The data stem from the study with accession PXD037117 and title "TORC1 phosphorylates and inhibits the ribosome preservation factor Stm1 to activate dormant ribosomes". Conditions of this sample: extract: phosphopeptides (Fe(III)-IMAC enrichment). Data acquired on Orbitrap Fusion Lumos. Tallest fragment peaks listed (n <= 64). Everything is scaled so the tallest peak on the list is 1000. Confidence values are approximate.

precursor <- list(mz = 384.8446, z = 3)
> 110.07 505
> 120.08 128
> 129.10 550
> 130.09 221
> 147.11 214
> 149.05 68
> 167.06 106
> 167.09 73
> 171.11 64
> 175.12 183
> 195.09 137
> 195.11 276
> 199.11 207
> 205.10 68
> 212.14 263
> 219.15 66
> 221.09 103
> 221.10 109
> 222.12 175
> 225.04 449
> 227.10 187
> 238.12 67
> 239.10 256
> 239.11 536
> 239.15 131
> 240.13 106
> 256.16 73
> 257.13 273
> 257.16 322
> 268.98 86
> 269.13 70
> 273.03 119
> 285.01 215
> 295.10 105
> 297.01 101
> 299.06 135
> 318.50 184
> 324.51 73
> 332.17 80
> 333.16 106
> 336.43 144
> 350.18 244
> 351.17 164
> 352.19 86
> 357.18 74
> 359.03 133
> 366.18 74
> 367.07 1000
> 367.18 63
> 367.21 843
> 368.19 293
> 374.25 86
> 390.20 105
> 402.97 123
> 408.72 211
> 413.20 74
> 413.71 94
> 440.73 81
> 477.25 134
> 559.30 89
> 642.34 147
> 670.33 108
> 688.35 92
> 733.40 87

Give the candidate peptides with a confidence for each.
THT(+79.97)GERPFK
Certainty: very high

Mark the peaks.
immonium H 110.07; immonium F 120.08; y1-H2O 129.10; y1-NH3 130.09; y1 147.11; b2-H2O 221.10; b2 239.11; y8+++ 351.17; precursor-H3PO4+++ 352.19; y6++ 367.21; y7-H3PO4++ 408.72; y8-H3PO4++ 477.25; y6 733.40